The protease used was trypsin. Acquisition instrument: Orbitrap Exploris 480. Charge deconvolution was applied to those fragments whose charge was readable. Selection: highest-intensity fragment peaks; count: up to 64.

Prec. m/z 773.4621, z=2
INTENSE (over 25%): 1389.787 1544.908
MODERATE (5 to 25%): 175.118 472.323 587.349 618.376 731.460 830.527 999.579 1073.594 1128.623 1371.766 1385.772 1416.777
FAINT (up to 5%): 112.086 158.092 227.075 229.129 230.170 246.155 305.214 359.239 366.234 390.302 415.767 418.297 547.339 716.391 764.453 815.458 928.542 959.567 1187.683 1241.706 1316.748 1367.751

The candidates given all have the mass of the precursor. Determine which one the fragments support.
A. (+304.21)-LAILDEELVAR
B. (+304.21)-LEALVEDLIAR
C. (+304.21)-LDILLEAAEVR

B, (+304.21)-LEALVEDLIAR. Matched b and y ions per candidate: 8 for A, 17 for B and 3 for C.

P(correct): 99%
Fragment annotation: [(112.086, "imm. R-NH3"), (158.092, "y1-NH3"), (175.118, "y1"), (229.129, "y2-NH3"), (246.155, "y2"), (305.214, "intact tag"), (359.239, "y3"), (390.302, "a1"), (418.297, "b1"), (472.323, "y4"), (547.339, "b2"), (587.349, "y5"), (618.376, "b3"), (716.391, "y6"), (731.460, "b4"), (764.453, "p-H2O++"), (815.458, "y7"), (830.527, "b5"), (928.542, "y8"), (959.567, "b6"), (999.579, "y9"), (1128.623, "y10"), (1187.683, "b8")]